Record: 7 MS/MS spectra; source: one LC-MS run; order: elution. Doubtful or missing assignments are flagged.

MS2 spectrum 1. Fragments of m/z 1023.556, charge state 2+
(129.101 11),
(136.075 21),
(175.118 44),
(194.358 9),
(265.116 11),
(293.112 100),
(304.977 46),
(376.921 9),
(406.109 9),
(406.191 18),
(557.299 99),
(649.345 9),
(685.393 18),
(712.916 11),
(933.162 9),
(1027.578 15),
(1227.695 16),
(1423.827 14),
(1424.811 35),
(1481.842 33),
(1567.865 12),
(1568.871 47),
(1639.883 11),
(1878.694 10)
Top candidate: YEIASGPVSLQTLKPVADR via the M+2 peak
Estimated probability: 0.99
Residues whose order the peaks leave open: Y1-E2, S5-G6, P7-V8, S9-L10, Q11-L13, P15-D18
Peak annotations:
(129.101 11) [?],
(136.075 21) [imm Y],
(175.118 44) [y1],
(194.358 9) [?],
(265.116 11) [a2],
(293.112 100) [b2],
(304.977 46) [?],
(376.921 9) [?],
(406.109 9) [?],
(406.191 18) [b3],
(557.299 99) [y5],
(649.345 9) [?],
(685.393 18) [y6],
(712.916 11) [?],
(933.162 9) [?],
(1027.578 15) [y9],
(1227.695 16) [y11],
(1423.827 14) [y13],
(1424.811 35) [?],
(1481.842 33) [?],
(1567.865 12) [y15],
(1568.871 47) [y15 13C],
(1639.883 11) [?],
(1878.694 10) [?]

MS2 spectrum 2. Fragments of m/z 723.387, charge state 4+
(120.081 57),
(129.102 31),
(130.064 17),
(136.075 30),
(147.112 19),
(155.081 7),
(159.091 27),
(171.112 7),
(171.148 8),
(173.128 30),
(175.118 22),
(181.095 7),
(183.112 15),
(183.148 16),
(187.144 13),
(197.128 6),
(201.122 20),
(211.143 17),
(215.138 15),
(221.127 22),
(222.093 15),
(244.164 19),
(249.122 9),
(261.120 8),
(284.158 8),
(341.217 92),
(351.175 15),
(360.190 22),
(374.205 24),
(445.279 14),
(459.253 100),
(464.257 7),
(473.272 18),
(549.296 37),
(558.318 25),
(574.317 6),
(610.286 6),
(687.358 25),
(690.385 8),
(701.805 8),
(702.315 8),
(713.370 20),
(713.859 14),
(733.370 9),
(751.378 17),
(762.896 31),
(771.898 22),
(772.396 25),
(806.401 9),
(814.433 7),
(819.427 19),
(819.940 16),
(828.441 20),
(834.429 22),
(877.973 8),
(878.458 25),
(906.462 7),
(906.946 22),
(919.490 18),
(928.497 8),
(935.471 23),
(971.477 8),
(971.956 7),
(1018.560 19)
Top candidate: KLQHVSTAPHLDQSIVTVTFEVPGSAK via the M+1 peak
Estimated probability: 0.90
Residues whose order the peaks leave open: K1-S14, P23-A26
Peak annotations:
(120.081 57) [imm F],
(129.102 31) [y1-H2O],
(130.064 17) [?],
(136.075 30) [?],
(147.112 19) [y1],
(155.081 7) [?],
(159.091 27) [?],
(171.112 7) [?],
(171.148 8) [?],
(173.128 30) [?],
(175.118 22) [?],
(181.095 7) [?],
(183.112 15) [?],
(183.148 16) [?],
(187.144 13) [?],
(197.128 6) [?],
(201.122 20) [y2-NH3],
(211.143 17) [?],
(215.138 15) [?],
(221.127 22) [y5-H2O^2+],
(222.093 15) [?],
(244.164 19) [?],
(249.122 9) [?],
(261.120 8) [?],
(284.158 8) [?],
(341.217 92) [?],
(351.175 15) [?],
(360.190 22) [?],
(374.205 24) [?],
(445.279 14) [?],
(459.253 100) [y5],
(464.257 7) [?],
(473.272 18) [?],
(549.296 37) [?],
(558.318 25) [y6],
(574.317 6) [?],
(610.286 6) [?],
(687.358 25) [y7],
(690.385 8) [?],
(701.805 8) [?],
(702.315 8) [?],
(713.370 20) [?],
(713.859 14) [?],
(733.370 9) [?],
(751.378 17) [?],
(762.896 31) [b14-H2O^2+],
(771.898 22) [b14^2+],
(772.396 25) [b14^2+ 13C],
(806.401 9) [?],
(814.433 7) [?],
(819.427 19) [b15-H2O^2+],
(819.940 16) [?],
(828.441 20) [b15^2+],
(834.429 22) [y8],
(877.973 8) [b16^2+],
(878.458 25) [?],
(906.462 7) [?],
(906.946 22) [?],
(919.490 18) [b17-H2O^2+],
(928.497 8) [b17^2+],
(935.471 23) [y9],
(971.477 8) [?],
(971.956 7) [?],
(1018.560 19) [?]

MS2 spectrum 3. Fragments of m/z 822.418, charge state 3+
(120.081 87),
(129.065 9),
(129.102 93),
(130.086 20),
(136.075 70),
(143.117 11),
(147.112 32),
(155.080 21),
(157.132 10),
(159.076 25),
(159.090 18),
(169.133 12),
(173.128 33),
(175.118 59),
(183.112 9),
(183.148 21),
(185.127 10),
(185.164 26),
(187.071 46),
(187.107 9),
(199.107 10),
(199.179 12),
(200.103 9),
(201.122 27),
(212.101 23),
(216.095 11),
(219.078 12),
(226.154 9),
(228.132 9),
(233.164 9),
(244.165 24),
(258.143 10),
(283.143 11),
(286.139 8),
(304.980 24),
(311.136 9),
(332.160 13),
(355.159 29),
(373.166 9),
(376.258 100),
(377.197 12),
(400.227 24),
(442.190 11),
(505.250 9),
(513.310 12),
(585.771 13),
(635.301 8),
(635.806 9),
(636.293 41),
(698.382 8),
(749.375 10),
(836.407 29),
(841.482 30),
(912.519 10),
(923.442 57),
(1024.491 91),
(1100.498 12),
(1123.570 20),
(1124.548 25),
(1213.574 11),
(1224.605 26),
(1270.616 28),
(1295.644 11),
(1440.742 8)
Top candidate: GEVSVALKEQQATVTSSIMQAMR via the M+1 peak
Estimated probability: 0.99
Residues whose order the peaks leave open: G1-E2, V5-Q11, A21-M22
Peak annotations:
(120.081 87) [?],
(129.065 9) [?],
(129.102 93) [?],
(130.086 20) [?],
(136.075 70) [?],
(143.117 11) [?],
(147.112 32) [?],
(155.080 21) [?],
(157.132 10) [?],
(159.076 25) [a2],
(159.090 18) [?],
(169.133 12) [?],
(173.128 33) [?],
(175.118 59) [y1],
(183.112 9) [?],
(183.148 21) [?],
(185.127 10) [?],
(185.164 26) [?],
(187.071 46) [b2],
(187.107 9) [?],
(199.107 10) [?],
(199.179 12) [?],
(200.103 9) [?],
(201.122 27) [?],
(212.101 23) [?],
(216.095 11) [?],
(219.078 12) [?],
(226.154 9) [?],
(228.132 9) [?],
(233.164 9) [?],
(244.165 24) [?],
(258.143 10) [a3],
(283.143 11) [?],
(286.139 8) [b3],
(304.980 24) [?],
(311.136 9) [?],
(332.160 13) [int SIM],
(355.159 29) [b4-H2O],
(373.166 9) [b4],
(376.258 100) [?],
(377.197 12) [y3],
(400.227 24) [?],
(442.190 11) [?],
(505.250 9) [y4],
(513.310 12) [?],
(585.771 13) [?],
(635.301 8) [?],
(635.806 9) [?],
(636.293 41) [y5],
(698.382 8) [?],
(749.375 10) [y6],
(836.407 29) [y7],
(841.482 30) [?],
(912.519 10) [?],
(923.442 57) [y8],
(1024.491 91) [y9],
(1100.498 12) [?],
(1123.570 20) [y10],
(1124.548 25) [?],
(1213.574 11) [?],
(1224.605 26) [y11],
(1270.616 28) [?],
(1295.644 11) [y12],
(1440.742 8) [b14]

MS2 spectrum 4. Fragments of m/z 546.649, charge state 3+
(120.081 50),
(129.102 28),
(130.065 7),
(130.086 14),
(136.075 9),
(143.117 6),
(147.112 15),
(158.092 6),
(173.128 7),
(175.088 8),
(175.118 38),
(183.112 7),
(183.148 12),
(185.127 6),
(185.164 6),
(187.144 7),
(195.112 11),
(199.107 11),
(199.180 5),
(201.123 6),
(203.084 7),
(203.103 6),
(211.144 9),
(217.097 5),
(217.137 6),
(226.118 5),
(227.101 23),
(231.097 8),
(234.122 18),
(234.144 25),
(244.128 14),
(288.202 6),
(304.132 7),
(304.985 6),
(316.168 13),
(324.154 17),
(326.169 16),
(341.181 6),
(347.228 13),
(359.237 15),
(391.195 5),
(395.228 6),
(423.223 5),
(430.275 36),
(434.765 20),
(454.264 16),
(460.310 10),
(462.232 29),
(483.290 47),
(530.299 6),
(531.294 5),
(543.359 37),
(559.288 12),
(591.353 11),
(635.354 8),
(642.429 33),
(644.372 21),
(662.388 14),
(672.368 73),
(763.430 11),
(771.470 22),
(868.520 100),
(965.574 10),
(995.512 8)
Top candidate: KDFAPLPPEVLAALR via the M+1 peak
Estimated probability: 0.99
Residues whose order the peaks leave open: K1-D2
Peak annotations:
(120.081 50) [imm F],
(129.102 28) [?],
(130.065 7) [?],
(130.086 14) [?],
(136.075 9) [?],
(143.117 6) [?],
(147.112 15) [?],
(158.092 6) [y1-NH3],
(173.128 7) [?],
(175.088 8) [?],
(175.118 38) [y1],
(183.112 7) [?],
(183.148 12) [int PL-CO],
(185.127 6) [int LA],
(185.164 6) [?],
(187.144 7) [?],
(195.112 11) [int PP],
(199.107 11) [?],
(199.180 5) [?],
(201.123 6) [?],
(203.084 7) [?],
(203.103 6) [?],
(211.144 9) [int PL],
(217.097 5) [?],
(217.137 6) [?],
(226.118 5) [b2-H2O],
(227.101 23) [b2-NH3],
(231.097 8) [?],
(234.122 18) [?],
(234.144 25) [?],
(244.128 14) [b2],
(288.202 6) [y2],
(304.132 7) [?],
(304.985 6) [?],
(316.168 13) [?],
(324.154 17) [int PPE],
(326.169 16) [int PEV],
(341.181 6) [?],
(347.228 13) [?],
(359.237 15) [y3],
(391.195 5) [b3],
(395.228 6) [?],
(423.223 5) [int PPEV],
(430.275 36) [y4],
(434.765 20) [y8^2+],
(454.264 16) [?],
(460.310 10) [?],
(462.232 29) [b4],
(483.290 47) [y9^2+],
(530.299 6) [?],
(531.294 5) [?],
(543.359 37) [y5],
(559.288 12) [b5],
(591.353 11) [?],
(635.354 8) [?],
(642.429 33) [y6],
(644.372 21) [a6],
(662.388 14) [?],
(672.368 73) [b6],
(763.430 11) [?],
(771.470 22) [y7],
(868.520 100) [y8],
(965.574 10) [y9],
(995.512 8) [b9]

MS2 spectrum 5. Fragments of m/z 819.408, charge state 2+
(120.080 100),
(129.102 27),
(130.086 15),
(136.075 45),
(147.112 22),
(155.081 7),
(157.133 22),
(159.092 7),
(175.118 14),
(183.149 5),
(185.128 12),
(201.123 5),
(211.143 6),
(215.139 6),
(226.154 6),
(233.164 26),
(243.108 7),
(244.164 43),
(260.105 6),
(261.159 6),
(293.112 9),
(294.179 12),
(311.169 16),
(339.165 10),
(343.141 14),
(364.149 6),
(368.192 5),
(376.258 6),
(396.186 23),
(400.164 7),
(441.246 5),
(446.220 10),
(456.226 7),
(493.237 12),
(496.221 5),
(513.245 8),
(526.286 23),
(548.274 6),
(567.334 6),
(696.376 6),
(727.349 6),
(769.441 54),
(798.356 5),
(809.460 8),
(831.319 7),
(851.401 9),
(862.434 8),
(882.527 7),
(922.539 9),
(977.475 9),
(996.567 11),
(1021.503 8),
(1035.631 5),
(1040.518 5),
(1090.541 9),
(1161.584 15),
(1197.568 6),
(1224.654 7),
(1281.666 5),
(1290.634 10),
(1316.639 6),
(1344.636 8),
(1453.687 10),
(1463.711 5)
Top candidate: ALYEALDLQSAFFK plus a sodium ion in place of a proton (+21.982 Da), site not determined
Estimated probability: 0.90
Peak annotations:
(120.080 100) [imm F],
(129.102 27) [y1-H2O],
(130.086 15) [y1-NH3],
(136.075 45) [imm Y],
(147.112 22) [y1],
(155.081 7) [?],
(157.133 22) [a2],
(159.092 7) [?],
(175.118 14) [?],
(183.149 5) [?],
(185.128 12) [b2],
(201.123 5) [?],
(211.143 6) [?],
(215.139 6) [?],
(226.154 6) [?],
(233.164 26) [?],
(243.108 7) [?],
(244.164 43) [?],
(260.105 6) [?],
(261.159 6) [?],
(293.112 9) [int YE],
(294.179 12) [y2],
(311.169 16) [?],
(339.165 10) [?],
(343.141 14) [?],
(364.149 6) [int YEA],
(368.192 5) [?],
(376.258 6) [?],
(396.186 23) [?],
(400.164 7) [?],
(441.246 5) [y3],
(446.220 10) [?],
(456.226 7) [?],
(493.237 12) [?],
(496.221 5) [?],
(513.245 8) [?],
(526.286 23) [?],
(548.274 6) [b5],
(567.334 6) [?],
(696.376 6) [?],
(727.349 6) [y12^2+],
(769.441 54) [?],
(798.356 5) [b7],
(809.460 8) [?],
(831.319 7) [?],
(851.401 9) [?],
(862.434 8) [?],
(882.527 7) [?],
(922.539 9) [?],
(977.475 9) [y8],
(996.567 11) [?],
(1021.503 8) [b9-H2O],
(1035.631 5) [?],
(1040.518 5) [?],
(1090.541 9) [y9],
(1161.584 15) [y10],
(1197.568 6) [b11],
(1224.654 7) [?],
(1281.666 5) [?],
(1290.634 10) [y11],
(1316.639 6) [a12],
(1344.636 8) [b12],
(1453.687 10) [y12],
(1463.711 5) [?]

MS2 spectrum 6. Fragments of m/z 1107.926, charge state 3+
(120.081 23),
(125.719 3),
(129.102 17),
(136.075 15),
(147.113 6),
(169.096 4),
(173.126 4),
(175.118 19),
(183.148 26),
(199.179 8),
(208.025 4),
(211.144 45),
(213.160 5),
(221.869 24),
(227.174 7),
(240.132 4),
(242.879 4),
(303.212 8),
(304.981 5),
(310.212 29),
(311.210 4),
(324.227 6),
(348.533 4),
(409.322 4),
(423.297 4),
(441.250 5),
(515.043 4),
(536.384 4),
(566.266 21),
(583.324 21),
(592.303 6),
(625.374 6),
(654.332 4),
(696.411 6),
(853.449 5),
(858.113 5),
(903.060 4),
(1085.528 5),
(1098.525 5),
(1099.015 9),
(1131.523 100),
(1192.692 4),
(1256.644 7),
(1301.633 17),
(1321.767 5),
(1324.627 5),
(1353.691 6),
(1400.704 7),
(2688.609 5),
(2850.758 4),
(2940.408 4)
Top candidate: LLPLVMAAPLSVEQGTVTVVGIPPETDSSDRK via the M+2 peak
Estimated probability: 0.80
Alternative assignments: LLPLVMAAPLSVEQ(deam)GTVTVVGIPPETDSSDRK via the M+1 peak (0.05)
Peak annotations for the first candidate:
(120.081 23) [?],
(125.719 3) [?],
(129.102 17) [y1-H2O],
(136.075 15) [?],
(147.113 6) [y1],
(169.096 4) [?],
(173.126 4) [?],
(175.118 19) [?],
(183.148 26) [?],
(199.179 8) [a2],
(208.025 4) [?],
(211.144 45) [?],
(213.160 5) [?],
(221.869 24) [?],
(227.174 7) [b2],
(240.132 4) [int AAP],
(242.879 4) [?],
(303.212 8) [y2],
(304.981 5) [?],
(310.212 29) [int PLV],
(311.210 4) [?],
(324.227 6) [b3],
(348.533 4) [?],
(409.322 4) [?],
(423.297 4) [int LPLV],
(441.250 5) [int PLVM],
(515.043 4) [?],
(536.384 4) [b5],
(566.266 21) [y10^2+],
(583.324 21) [int PLVMAA],
(592.303 6) [y5],
(625.374 6) [?],
(654.332 4) [?],
(696.411 6) [?],
(853.449 5) [?],
(858.113 5) [?],
(903.060 4) [?],
(1085.528 5) [?],
(1098.525 5) [?],
(1099.015 9) [?],
(1131.523 100) [y10],
(1192.692 4) [?],
(1256.644 7) [?],
(1301.633 17) [y12],
(1321.767 5) [?],
(1324.627 5) [?],
(1353.691 6) [?],
(1400.704 7) [y13],
(2688.609 5) [?],
(2850.758 4) [?],
(2940.408 4) [?]

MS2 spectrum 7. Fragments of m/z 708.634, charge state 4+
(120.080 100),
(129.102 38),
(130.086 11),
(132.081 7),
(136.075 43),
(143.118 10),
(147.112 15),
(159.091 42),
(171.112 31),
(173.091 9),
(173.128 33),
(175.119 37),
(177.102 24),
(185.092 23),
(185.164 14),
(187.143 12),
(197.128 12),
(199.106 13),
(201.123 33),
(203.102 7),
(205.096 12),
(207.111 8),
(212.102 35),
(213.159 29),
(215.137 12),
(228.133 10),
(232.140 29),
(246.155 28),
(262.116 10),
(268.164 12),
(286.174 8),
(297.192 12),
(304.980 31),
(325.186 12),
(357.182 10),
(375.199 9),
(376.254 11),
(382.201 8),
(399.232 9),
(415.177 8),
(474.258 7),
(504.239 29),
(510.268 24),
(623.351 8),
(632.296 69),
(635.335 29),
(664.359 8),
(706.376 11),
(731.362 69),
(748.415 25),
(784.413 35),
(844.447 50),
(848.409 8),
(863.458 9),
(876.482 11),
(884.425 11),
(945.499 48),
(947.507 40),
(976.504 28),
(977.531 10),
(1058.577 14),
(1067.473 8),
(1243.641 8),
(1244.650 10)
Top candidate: TPPPELLQALTTPGGLGQLTLVQEEAR via the M+2 peak
Estimated probability: 0.98
Residues whose order the peaks leave open: T1-P2, P3-L6, L10-T12, P13-L16, G17-Q18
Peak annotations:
(120.080 100) [?],
(129.102 38) [?],
(130.086 11) [?],
(132.081 7) [?],
(136.075 43) [?],
(143.118 10) [?],
(147.112 15) [?],
(159.091 42) [?],
(171.112 31) [a2],
(173.091 9) [?],
(173.128 33) [?],
(175.119 37) [y1],
(177.102 24) [?],
(185.092 23) [int TT-H2O],
(185.164 14) [int LV-CO],
(187.143 12) [int LT-CO],
(197.128 12) [int LT-H2O],
(199.106 13) [b2],
(201.123 33) [?],
(203.102 7) [int TT],
(205.096 12) [?],
(207.111 8) [?],
(212.102 35) [int PGG],
(213.159 29) [int LV],
(215.137 12) [int LT],
(228.133 10) [int VQ],
(232.140 29) [?],
(246.155 28) [y2],
(262.116 10) [?],
(268.164 12) [a3],
(286.174 8) [int ALT],
(297.192 12) [?],
(304.980 31) [?],
(325.186 12) [int PGGL],
(357.182 10) [y3-H2O],
(375.199 9) [y3],
(376.254 11) [?],
(382.201 8) [?],
(399.232 9) [?],
(415.177 8) [?],
(474.258 7) [?],
(504.239 29) [y4],
(510.268 24) [int PGGLGQ],
(623.351 8) [?],
(632.296 69) [y5],
(635.335 29) [b6],
(664.359 8) [?],
(706.376 11) [?],
(731.362 69) [y6],
(748.415 25) [b7],
(784.413 35) [y15^2+],
(844.447 50) [y7],
(848.409 8) [?],
(863.458 9) [?],
(876.482 11) [b8],
(884.425 11) [?],
(945.499 48) [y8],
(947.507 40) [b9],
(976.504 28) [?],
(977.531 10) [y19^2+],
(1058.577 14) [y9],
(1067.473 8) [?],
(1243.641 8) [y11],
(1244.650 10) [y11 13C]

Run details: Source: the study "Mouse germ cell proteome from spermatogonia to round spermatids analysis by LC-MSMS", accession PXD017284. Origin (species): Mus musculus. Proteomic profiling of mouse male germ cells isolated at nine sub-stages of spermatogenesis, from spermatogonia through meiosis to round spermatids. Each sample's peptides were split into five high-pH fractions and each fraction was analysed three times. Sample details: material: male germ cells; fraction: fraction 4. Proteolytic enzyme: trypsin. MS/MS on Q Exactive HF, fragmentation by HCD.